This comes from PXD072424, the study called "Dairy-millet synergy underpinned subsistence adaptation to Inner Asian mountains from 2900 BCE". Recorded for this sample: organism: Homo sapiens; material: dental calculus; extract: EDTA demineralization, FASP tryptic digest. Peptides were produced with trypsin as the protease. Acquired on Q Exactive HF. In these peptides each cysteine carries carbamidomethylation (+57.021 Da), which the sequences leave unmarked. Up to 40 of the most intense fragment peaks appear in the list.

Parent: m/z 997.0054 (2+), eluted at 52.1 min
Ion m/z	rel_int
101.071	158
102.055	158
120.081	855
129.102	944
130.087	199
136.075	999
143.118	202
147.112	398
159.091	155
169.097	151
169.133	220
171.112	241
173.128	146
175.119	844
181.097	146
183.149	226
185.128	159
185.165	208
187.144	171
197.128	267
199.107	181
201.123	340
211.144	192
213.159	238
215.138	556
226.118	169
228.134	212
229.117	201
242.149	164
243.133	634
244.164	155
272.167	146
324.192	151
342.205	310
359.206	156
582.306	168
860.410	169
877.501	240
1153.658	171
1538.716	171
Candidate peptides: {"EIVLSSENDEPVVMYLR": 0.90}
PTMs: none; Theoretical neutral mass: 1991.9874 Da; Bond coverage: 6 of 16; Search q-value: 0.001; Precursor neutral mass: 1991.996 Da; Stretches of unproven order: E1-I2, S5-E10, P11-V13, M14-L16
Fragment annotation: a1+ = 102.055 | imm Y = 136.075 | y1+ = 175.119 | a2+ = 215.138 | b2+ = 243.133 | b3-H2O+ = 324.192 | b3+ = 342.205 | y4+ = 582.306 | y7+ = 877.501 | y13+ = 1538.716